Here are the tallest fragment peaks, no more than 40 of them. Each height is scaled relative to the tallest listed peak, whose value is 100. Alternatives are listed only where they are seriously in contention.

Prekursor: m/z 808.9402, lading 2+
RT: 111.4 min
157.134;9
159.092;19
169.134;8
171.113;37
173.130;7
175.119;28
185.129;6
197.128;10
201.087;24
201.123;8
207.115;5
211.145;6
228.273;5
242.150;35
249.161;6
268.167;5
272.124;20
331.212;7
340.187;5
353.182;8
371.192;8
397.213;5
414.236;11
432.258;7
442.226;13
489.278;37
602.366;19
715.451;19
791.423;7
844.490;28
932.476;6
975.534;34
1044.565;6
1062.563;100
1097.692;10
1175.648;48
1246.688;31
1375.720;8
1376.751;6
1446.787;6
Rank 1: GLAEALSMELIGTGVR
Match probability: 99%
Theoretical neutral mass: 1615.8603 Da; Backbone bonds with an ion: 13 of 15; Residues the ladder does not order: G1-L2, G14-V15
Labelled peaks: 157.134 internal LA-CO; 171.113 b2; 173.130 internal LS-CO; 175.119 y1; 185.129 internal LA; 201.087 internal AE; 201.123 internal LS; 242.150 b3; 272.124 internal AEA; 331.212 y3; 353.182 b4-H2O; 371.192 b4; 414.236 y8-NH3(2+); 432.258 y4; 442.226 b5; 489.278 y5; 602.366 y6; 715.451 y7; 844.490 y8; 975.534 y9; 1044.565 y10-H2O; 1062.563 y10; 1175.648 y11; 1246.688 y12; 1375.720 y13; 1446.787 y14

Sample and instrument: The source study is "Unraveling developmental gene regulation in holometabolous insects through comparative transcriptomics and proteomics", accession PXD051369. The sample is from Bombyx mori. The sample: material: whole animal; time: egg, freshly laid (white); stage: egg. The digesting enzyme was trypsin. Instrument and fragmentation method: Orbitrap Exploris 480, HCD.